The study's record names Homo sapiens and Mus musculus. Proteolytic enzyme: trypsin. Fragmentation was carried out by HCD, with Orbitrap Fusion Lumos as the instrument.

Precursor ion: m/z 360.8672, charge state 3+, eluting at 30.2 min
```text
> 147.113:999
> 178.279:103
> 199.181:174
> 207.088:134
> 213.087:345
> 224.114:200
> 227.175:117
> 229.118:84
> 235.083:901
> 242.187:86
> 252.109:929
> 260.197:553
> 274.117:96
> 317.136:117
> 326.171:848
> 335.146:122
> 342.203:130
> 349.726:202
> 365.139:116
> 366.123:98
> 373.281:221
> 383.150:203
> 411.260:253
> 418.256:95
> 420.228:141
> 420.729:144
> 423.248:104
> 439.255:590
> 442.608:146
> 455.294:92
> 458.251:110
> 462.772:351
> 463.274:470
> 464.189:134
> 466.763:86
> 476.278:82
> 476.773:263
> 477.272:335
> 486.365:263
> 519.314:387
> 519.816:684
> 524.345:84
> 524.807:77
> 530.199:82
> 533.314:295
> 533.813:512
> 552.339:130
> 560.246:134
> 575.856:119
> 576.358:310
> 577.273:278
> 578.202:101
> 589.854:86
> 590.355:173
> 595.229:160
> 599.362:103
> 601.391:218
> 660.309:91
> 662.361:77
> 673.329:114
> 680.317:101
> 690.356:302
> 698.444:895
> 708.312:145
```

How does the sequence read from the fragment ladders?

Precursor m/z 360.8672, charge 3+, neutral mass 1079.580 Da.

y ladder, starting at 19.018 for water plus a proton, read from the C-terminus:
y1 147.113: +128.095 = K
y2 260.197: +113.084 = L/I
y3 373.281: +113.084 = L/I
y4 486.365: +113.084 = L/I
y5 601.391: +115.026 = D
y6 698.444: +97.053 = P
Delta mass, final y ion to intact peptide (MH+): 382.14 = an unresolved gap

The b-ion series, read from the N-terminus, with a start of 1.007 (one proton):
b? 383.150: +382.143 = an unresolved gap
b? 595.229: +212.079 = perhaps D + P (order unknown)
b? 708.312: +113.083 = L/I
Last b ion to whole peptide (MH+, less water): 354.26 = an unresolved gap

So far the sequence reads [382.143 Da]PDLLLK, with masses in place of the unread parts. Read L as L or I.

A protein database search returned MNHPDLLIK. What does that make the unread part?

382.143: MNH, 382.142 by calculation
The whole peptide comes to 1079.580 Da, against 1079.580 measured.

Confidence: 99%
Fragment ions: [(147.113, "y1"), (260.197, "y2"), (373.281, "y3"), (486.365, "y4"), (601.391, "y5"), (698.444, "y6"), (349.726, "y6^2"), (418.256, "y7^2"), (383.150, "b3"), (595.229, "b5"), (708.312, "b6"), (242.187, "y2-H2O"), (466.763, "y8-NH3^2"), (365.139, "b3-H2O"), (366.123, "b3-NH3"), (578.202, "b5-NH3"), (680.317, "a6"), (326.171, "internal-PDL"), (342.203, "internal-DLL"), (439.255, "internal-PDLL"), (464.189, "internal-NHPD"), (552.339, "internal-PDLLI")]